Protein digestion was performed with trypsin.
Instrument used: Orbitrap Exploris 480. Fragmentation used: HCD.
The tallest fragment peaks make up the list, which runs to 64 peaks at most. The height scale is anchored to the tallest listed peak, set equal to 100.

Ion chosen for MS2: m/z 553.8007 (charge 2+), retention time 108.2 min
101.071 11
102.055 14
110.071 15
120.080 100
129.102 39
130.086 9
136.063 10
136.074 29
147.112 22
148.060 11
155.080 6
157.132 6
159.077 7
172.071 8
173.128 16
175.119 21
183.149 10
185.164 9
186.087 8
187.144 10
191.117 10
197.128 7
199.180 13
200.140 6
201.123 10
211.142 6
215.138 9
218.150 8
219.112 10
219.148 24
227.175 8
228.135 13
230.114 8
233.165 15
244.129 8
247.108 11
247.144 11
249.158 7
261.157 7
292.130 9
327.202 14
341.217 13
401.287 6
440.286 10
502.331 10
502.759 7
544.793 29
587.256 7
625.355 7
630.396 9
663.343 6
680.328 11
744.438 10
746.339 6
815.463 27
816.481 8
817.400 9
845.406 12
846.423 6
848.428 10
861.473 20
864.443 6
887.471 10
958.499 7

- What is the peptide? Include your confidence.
  * QYANQTLLR: near certain

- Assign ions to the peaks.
  175.119 -> y1 | 401.287 -> y3 | 502.331 -> y4 | 630.396 -> y5 | 744.438 -> y6 | 815.463 -> y7 | 292.130 -> b2 | 587.256 -> b5-H2O | 101.071 -> a1 | 544.793 -> prec-H2O(2+) | 136.074 -> Y immonium

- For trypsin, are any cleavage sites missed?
  There are none.

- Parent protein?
  fructose-bisphosphate aldolase (DWW10_03040, A0A412YI05, Bacteroides intestinalis), residues 61 to 69; the same sequence is also encoded elsewhere (other genes: 2).

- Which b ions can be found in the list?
  b2.